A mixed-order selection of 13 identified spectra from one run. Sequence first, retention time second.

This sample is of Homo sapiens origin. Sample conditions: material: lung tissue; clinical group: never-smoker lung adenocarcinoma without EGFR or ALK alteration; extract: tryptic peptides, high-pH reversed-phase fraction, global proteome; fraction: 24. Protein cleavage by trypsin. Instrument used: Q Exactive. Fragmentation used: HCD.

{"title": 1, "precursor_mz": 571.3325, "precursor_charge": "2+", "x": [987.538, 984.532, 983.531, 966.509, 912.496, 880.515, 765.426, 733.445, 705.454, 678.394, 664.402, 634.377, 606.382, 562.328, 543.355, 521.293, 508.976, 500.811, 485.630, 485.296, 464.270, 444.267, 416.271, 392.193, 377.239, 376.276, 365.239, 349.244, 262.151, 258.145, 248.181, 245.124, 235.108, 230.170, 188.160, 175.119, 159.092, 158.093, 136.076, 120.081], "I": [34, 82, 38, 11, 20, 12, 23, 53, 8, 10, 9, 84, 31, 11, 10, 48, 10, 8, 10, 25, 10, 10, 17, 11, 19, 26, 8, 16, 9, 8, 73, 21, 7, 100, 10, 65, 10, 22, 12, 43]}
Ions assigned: 175.119 -> y(1) +R; 262.151 -> y(2) +S; 678.394 -> y(6); 765.426 -> y(7) +S; 377.239 -> b(1) +(tmt)-F; 464.270 -> b(2) +S; 521.293 -> b(3) +G; 634.377 -> b(4) +I; 733.445 -> b(5) +V; 880.515 -> b(6) +F; 158.093 -> y(1)-NH3; 245.124 -> y(2)-NH3; 392.193 -> y(3)-NH3; 349.244 -> a(1); 606.382 -> a(4); 705.454 -> a(5); 562.328 -> precursor-H2O++; 235.108 -> internal-FS; 258.145 -> internal-SGI; 120.081 -> Imm-F; 230.170 -> intact tag
Assignment: (tmt)-FSGIVFSR (near certain, 99%)
RT: 151.3 min

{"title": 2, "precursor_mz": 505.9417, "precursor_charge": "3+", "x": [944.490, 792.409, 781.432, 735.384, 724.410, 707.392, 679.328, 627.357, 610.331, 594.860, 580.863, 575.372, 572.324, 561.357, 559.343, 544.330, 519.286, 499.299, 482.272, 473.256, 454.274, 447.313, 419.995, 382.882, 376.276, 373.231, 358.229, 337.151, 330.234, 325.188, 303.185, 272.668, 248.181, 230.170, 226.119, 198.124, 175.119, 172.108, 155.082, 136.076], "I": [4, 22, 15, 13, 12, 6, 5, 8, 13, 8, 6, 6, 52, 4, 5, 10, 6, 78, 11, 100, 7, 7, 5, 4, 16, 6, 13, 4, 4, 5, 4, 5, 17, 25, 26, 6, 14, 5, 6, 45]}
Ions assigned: 175.119 -> y(1) +R; 499.299 -> y(4) +PQV; 627.357 -> y(5) +Q; 724.410 -> y(6) +P; 781.432 -> y(7) +G; 944.490 -> y(8) +Y; 358.229 -> b(1) +(tmt)-Q; 473.256 -> b(2) +D; 572.324 -> b(3) +V; 735.384 -> b(4) +Y; 792.409 -> b(5) +G; 482.272 -> y(4)-NH3; 610.331 -> y(5)-NH3; 330.234 -> a(1); 544.330 -> a(3); 707.392 -> a(4); 155.082 -> internal-GP; 198.124 -> internal-PQ-CO; 226.119 -> internal-PQ; 325.188 -> internal-PQV; 136.076 -> Imm-Y; 230.170 -> intact tag
Assignment: (tmt)-QDVYGPQPQVR (near certain, 99%)
RT: 104.1 min

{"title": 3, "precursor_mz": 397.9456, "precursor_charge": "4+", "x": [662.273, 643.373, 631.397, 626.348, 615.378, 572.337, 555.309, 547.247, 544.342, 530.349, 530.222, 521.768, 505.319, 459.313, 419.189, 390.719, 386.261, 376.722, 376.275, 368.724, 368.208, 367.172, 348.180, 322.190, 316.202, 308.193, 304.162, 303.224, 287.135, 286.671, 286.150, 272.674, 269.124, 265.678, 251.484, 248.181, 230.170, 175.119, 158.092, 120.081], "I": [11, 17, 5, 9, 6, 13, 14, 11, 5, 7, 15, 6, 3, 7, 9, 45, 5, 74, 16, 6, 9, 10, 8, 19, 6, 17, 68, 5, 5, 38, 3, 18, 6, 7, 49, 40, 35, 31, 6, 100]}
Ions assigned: 175.119 -> y(1) +R; 304.162 -> y(2) +E; 419.189 -> y(3) +D; 547.247 -> y(4) +Q; 662.273 -> y(5) +D; 572.337 -> b(3) +(tmt)-RGE; 286.671 -> b(3)++; 643.373 -> b(4) +A; 322.190 -> b(4)++; 390.719 -> b(5)++ +H; 521.768 -> b(7)++ +FD; 348.180 -> b(7)+++; 158.092 -> y(1)-NH3; 286.150 -> y(2)-H2O; 287.135 -> y(2)-NH3; 530.222 -> y(4)-NH3; 555.309 -> b(3)-NH3; 626.348 -> b(4)-NH3; 544.342 -> a(3); 615.378 -> a(4); 120.081 -> Imm-F; 230.170 -> intact tag
Assignment: (tmt)-RGEAHFDQDER (near certain, 99%)
RT: 67.2 min

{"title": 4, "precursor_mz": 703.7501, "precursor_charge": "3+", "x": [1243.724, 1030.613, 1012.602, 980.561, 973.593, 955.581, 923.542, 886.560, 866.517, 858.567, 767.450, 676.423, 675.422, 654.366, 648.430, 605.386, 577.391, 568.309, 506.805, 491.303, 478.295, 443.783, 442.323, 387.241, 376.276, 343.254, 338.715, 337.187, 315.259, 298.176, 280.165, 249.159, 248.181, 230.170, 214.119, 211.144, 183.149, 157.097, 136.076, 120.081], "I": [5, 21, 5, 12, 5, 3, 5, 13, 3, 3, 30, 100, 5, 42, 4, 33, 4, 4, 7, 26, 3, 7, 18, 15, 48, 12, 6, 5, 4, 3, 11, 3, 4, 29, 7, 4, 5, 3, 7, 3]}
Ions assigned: 376.276 -> y(1) +K(tmt); 491.303 -> y(2) +D; 654.366 -> y(3) +Y; 767.450 -> y(4) +L; 866.517 -> y(5) +V; 923.542 -> y(6) +G; 980.561 -> y(7) +G; 343.254 -> b(1) +(tmt)-L; 442.323 -> b(2) +V; 605.386 -> b(3) +Y; 676.423 -> b(4) +A; 886.560 -> b(6) +PL; 973.593 -> b(7) +S; 1030.613 -> b(8) +G; 1243.724 -> b(11) +VGG; 955.581 -> b(7)-H2O; 1012.602 -> b(8)-H2O; 315.259 -> a(1); 577.391 -> a(3); 648.430 -> a(4); 858.567 -> a(6); 157.097 -> internal-GV; 183.149 -> internal-PL-CO; 211.144 -> internal-PL; 214.119 -> internal-GVG; 280.165 -> internal-PLS-H2O; 298.176 -> internal-PLS; 136.076 -> Imm-Y; 230.170 -> intact tag
Assignment: (tmt)-LVYAPLSGVGGVLYDK(tmt) (near certain, 99%)
RT: 171.6 min

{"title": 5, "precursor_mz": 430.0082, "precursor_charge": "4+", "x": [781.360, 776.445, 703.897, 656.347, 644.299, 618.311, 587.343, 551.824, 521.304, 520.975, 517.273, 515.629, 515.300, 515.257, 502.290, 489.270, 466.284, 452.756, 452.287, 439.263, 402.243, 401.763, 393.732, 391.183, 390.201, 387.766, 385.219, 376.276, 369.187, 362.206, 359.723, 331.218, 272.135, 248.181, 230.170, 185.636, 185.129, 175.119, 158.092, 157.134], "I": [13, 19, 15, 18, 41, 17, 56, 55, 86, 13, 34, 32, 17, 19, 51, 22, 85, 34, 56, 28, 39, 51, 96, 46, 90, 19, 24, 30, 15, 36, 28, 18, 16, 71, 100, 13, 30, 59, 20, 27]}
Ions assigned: 175.119 -> y(1) +R; 402.243 -> y(3) +IN; 517.273 -> y(4) +D; 393.732 -> y(6)++ +IR; 331.218 -> b(1) +(tmt)-T; 401.763 -> b(3)++ +NK(tmt); 466.284 -> b(4)++ +E; 439.263 -> b(7)+++ +IRD; 158.092 -> y(1)-NH3; 272.135 -> y(2)-NH3; 385.219 -> y(3)-NH3; 656.347 -> y(5)-NH3; 230.170 -> intact tag
Assignment: (tmt)-TNK(tmt)EIRDINR (near certain, 99%)
RT: 83.4 min

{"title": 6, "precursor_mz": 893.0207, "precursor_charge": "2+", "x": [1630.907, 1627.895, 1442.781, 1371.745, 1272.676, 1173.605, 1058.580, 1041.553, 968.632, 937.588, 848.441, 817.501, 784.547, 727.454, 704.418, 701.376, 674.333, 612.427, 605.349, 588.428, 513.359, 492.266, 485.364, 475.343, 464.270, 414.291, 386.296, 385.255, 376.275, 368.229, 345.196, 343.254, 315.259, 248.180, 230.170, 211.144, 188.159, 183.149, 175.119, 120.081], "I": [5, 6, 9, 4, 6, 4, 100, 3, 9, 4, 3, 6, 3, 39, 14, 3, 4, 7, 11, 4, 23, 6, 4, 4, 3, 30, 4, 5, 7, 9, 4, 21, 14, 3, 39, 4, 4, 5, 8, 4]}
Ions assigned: 175.119 -> y(1) +R; 385.255 -> y(3) +PI; 701.376 -> y(6) +GMQ; 848.441 -> y(7) +F; 1058.580 -> y(9) +PL; 1173.605 -> y(10) +D; 1272.676 -> y(11) +V; 1371.745 -> y(12) +V; 1442.781 -> y(13) +A; 343.254 -> b(1) +(tmt)-L; 414.291 -> b(2) +A; 513.359 -> b(3) +V; 612.427 -> b(4) +V; 727.454 -> b(5) +D; 937.588 -> b(7) +PL; 368.229 -> y(3)-NH3; 1041.553 -> y(9)-NH3; 315.259 -> a(1); 386.296 -> a(2); 485.364 -> a(3); 183.149 -> internal-PL-CO; 211.144 -> internal-PL; 674.333 -> internal-PLFGMQ; 120.081 -> Imm-F; 230.170 -> intact tag
Assignment: (tmt)-LAVVDPLFGMQPIR (near certain, 99%)
RT: 175.1 min

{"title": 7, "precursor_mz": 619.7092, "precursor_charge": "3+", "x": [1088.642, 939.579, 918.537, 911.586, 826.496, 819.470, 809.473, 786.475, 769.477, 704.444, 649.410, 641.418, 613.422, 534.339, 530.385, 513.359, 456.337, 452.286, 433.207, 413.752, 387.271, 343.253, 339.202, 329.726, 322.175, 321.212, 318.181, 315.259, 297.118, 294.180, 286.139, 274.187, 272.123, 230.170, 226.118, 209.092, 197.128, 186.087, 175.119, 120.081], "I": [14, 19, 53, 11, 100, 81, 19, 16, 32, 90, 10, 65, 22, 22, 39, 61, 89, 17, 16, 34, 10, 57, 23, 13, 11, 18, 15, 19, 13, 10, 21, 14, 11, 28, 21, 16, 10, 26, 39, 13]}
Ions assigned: 175.119 -> y(1) +R; 274.187 -> y(2) +V; 387.271 -> y(3) +L; 534.339 -> y(4) +F; 704.444 -> y(6) +GL; 819.470 -> y(7) +D; 918.537 -> y(8) +V; 1088.642 -> y(10) +GL; 343.253 -> b(1) +(tmt)-L; 456.337 -> b(2) +I; 513.359 -> b(3) +G; 641.418 -> b(4) +Q; 769.477 -> b(5) +Q; 826.496 -> b(6) +G; 939.579 -> b(7) +L; 809.473 -> b(6)-NH3; 315.259 -> a(1); 613.422 -> a(4); 911.586 -> a(7); 186.087 -> internal-GQ; 272.123 -> internal-VDG; 286.139 -> internal-DGL; 318.181 -> internal-GLF; 433.207 -> internal-DGLF; 120.081 -> Imm-F; 230.170 -> intact tag
Assignment: (tmt)-LIGQQGLVDGLFLVR (near certain, 99%)
RT: 176.4 min

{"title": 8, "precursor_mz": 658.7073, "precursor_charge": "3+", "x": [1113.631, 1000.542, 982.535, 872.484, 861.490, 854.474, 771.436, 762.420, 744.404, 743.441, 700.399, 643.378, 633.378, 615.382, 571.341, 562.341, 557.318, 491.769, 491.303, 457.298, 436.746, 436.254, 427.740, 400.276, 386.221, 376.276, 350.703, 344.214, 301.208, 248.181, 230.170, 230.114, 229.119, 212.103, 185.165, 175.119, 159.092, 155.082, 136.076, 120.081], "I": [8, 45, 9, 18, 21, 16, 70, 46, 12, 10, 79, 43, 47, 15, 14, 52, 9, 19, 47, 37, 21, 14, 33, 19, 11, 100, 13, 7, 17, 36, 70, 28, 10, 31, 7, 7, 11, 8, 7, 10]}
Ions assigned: 376.276 -> y(1) +K(tmt); 491.303 -> y(2) +D; 562.341 -> y(3) +A; 633.378 -> y(4) +A; 762.420 -> y(5) +E; 861.490 -> y(6) +V; 301.208 -> b(1) +(tmt)-A; 400.276 -> b(2) +V; 457.298 -> b(3) +G; 643.378 -> b(4) +W; 700.399 -> b(5) +G; 771.436 -> b(6) +A; 872.484 -> b(7) +T; 1000.542 -> b(8) +Q; 1113.631 -> b(9) +L; 744.404 -> y(5)-H2O; 854.474 -> b(7)-H2O; 982.535 -> b(8)-H2O; 615.382 -> a(4); 743.441 -> a(6); 212.103 -> internal-TQ-H2O; 229.119 -> internal-VE; 230.114 -> internal-TQ; 159.092 -> Imm-W; 230.170 -> intact tag
Assignment: (tmt)-AVGWGATQLVEAADK(tmt) (near certain, 99%)
RT: 159.5 min

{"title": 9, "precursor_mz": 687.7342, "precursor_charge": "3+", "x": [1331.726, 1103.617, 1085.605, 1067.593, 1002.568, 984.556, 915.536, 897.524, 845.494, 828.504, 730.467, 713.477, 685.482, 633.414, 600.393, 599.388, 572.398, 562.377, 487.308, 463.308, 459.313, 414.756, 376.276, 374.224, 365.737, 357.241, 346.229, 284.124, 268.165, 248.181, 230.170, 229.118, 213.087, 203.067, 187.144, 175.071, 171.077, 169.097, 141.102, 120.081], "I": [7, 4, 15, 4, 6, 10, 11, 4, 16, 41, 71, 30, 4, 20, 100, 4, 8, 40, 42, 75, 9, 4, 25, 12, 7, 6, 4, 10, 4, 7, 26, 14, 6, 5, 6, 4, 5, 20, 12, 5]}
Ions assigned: 376.276 -> y(1) +K(tmt); 463.308 -> y(2) +S; 562.377 -> y(3) +V; 633.414 -> y(4) +A; 730.467 -> y(5) +P; 365.737 -> y(5)++; 845.494 -> y(6) +D; 374.224 -> b(2) +(tmt)-GS; 487.308 -> b(3) +L; 600.393 -> b(4) +L; 713.477 -> b(5) +I; 828.504 -> b(6) +D; 915.536 -> b(7) +S; 1002.568 -> b(8) +S; 1103.617 -> b(9) +T; 1331.726 -> b(11) +ID; 897.524 -> b(7)-H2O; 984.556 -> b(8)-H2O; 1085.605 -> b(9)-H2O; 346.229 -> a(2); 459.313 -> a(3); 572.398 -> a(4); 685.482 -> a(5); 141.102 -> internal-PA-CO; 169.097 -> internal-PA; 175.071 -> internal-SS; 203.067 -> internal-DS; 213.087 -> internal-DP; 229.118 -> internal-ID; 268.165 -> internal-PAV; 284.124 -> internal-DPA; 230.170 -> intact tag
Assignment: (tmt)-GSLLIDSSTIDPAVSK(tmt) (near certain, 99%)
RT: 158.6 min

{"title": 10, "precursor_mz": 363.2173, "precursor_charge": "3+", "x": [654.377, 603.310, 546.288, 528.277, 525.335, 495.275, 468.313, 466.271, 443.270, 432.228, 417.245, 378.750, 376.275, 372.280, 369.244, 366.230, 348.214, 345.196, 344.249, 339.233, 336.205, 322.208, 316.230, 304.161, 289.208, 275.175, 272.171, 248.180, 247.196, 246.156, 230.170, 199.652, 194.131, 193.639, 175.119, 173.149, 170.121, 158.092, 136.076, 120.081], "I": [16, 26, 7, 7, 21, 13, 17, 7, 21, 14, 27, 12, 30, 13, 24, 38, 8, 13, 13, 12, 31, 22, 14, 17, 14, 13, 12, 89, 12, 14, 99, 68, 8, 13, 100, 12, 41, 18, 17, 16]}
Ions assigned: 175.119 -> y(1) +R; 304.161 -> y(2) +E; 417.245 -> y(3) +L; 546.288 -> y(4) +E; 603.310 -> y(5) +G; 193.639 -> b(1)++ +(tmt)-R; 336.205 -> b(4)++ +VGE; 158.092 -> y(1)-NH3; 528.277 -> y(4)-H2O; 468.313 -> b(2)-NH3; 525.335 -> b(3)-NH3; 654.377 -> b(4)-NH3; 230.170 -> intact tag
Assignment: (tmt)-RVGELER (near certain, 99%)
RT: 78.2 min

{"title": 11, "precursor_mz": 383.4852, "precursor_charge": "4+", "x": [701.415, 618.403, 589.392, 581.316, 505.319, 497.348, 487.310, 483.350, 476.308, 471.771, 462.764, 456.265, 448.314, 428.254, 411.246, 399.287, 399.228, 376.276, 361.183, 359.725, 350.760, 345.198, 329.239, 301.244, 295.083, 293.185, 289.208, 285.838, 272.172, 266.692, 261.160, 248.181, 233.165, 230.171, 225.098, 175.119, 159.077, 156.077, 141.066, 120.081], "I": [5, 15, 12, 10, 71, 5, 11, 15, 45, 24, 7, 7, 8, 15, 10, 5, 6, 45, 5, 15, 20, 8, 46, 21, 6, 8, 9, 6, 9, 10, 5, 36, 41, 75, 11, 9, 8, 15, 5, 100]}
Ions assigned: 376.276 -> y(1) +K(tmt); 266.692 -> y(2)++ +R; 359.725 -> y(4)++ +AD; 428.254 -> y(5)++ +H; 285.838 -> y(5)+++; 471.771 -> y(6)++ +S; 329.239 -> b(1) +(tmt)-V; 476.308 -> b(2) +F; 589.392 -> b(3) +L; 701.415 -> y(4)-NH3; 462.764 -> y(6)-H2O++; 301.244 -> a(1); 448.314 -> a(2); 225.098 -> internal-SH; 233.165 -> internal-FL-CO; 261.160 -> internal-FL; 120.081 -> Imm-F; 230.171 -> intact tag
Assignment: (tmt)-VFLSHADRK(tmt) (near certain, 99%)
RT: 97.3 min

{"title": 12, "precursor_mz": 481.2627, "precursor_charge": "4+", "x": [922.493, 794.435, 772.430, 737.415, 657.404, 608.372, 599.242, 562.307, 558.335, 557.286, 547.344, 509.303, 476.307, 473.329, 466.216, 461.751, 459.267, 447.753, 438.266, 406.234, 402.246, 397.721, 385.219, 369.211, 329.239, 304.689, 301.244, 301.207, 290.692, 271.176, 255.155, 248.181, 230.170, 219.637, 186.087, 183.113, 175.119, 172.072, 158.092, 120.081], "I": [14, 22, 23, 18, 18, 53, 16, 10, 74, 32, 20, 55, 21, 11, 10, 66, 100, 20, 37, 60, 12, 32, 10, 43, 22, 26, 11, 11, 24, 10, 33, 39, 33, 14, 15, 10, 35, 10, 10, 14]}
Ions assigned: 175.119 -> y(1) +R; 402.246 -> y(3) +NL; 459.267 -> y(4) +G; 558.335 -> y(5) +V; 657.404 -> y(6) +V; 772.430 -> y(7) +D; 301.207 -> b(1) +(tmt)-A; 438.266 -> b(2) +H; 219.637 -> b(2)++; 509.303 -> b(3) +A; 255.155 -> b(3)++; 608.372 -> b(4) +V; 304.689 -> b(4)++; 737.415 -> b(5) +E; 369.211 -> b(5)++; 794.435 -> b(6) +G; 397.721 -> b(6)++; 922.493 -> b(7) +Q; 461.751 -> b(7)++; 158.092 -> y(1)-NH3; 271.176 -> y(2)-NH3; 385.219 -> y(3)-NH3; 172.072 -> internal-GN; 186.087 -> internal-GQ; 230.170 -> intact tag
Assignment: (tmt)-AHAVEGQVEDVVGNLR (near certain, 99%)
RT: 137.7 min

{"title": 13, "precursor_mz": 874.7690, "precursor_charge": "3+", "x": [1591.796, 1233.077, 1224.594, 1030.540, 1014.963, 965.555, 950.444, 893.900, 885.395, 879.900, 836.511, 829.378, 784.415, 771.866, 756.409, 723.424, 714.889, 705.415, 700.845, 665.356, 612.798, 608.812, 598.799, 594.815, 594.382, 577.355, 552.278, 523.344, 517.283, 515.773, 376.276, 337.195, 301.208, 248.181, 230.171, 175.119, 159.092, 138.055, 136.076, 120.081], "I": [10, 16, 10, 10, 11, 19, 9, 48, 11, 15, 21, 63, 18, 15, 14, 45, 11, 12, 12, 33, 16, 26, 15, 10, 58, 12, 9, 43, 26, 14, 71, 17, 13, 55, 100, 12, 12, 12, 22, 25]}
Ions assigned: 376.276 -> y(1) +K(tmt); 523.344 -> y(2) +F; 594.382 -> y(3) +A; 723.424 -> y(4) +E; 836.511 -> y(5) +L; 965.555 -> y(6) +E; 517.283 -> b(3) +(tmt)-TAD; 337.195 -> b(4)++ +R; 1224.594 -> b(8); 612.798 -> b(8)++; 771.866 -> b(11)++ +GFN; 829.378 -> b(12)++ +D; 893.900 -> b(13)++ +E; 950.444 -> b(14)++ +L; 1014.963 -> b(15)++ +E; 577.355 -> y(3)-NH3; 705.415 -> y(4)-H2O; 784.415 -> b(5)-NH3; 885.395 -> b(13)-NH3++; 120.081 -> Imm-F; 136.076 -> Imm-Y; 230.171 -> intact tag
Assignment: (tmt)-TADRQYMEGFNDELEAFK(tmt) (near certain, 98%)
RT: 157.9 min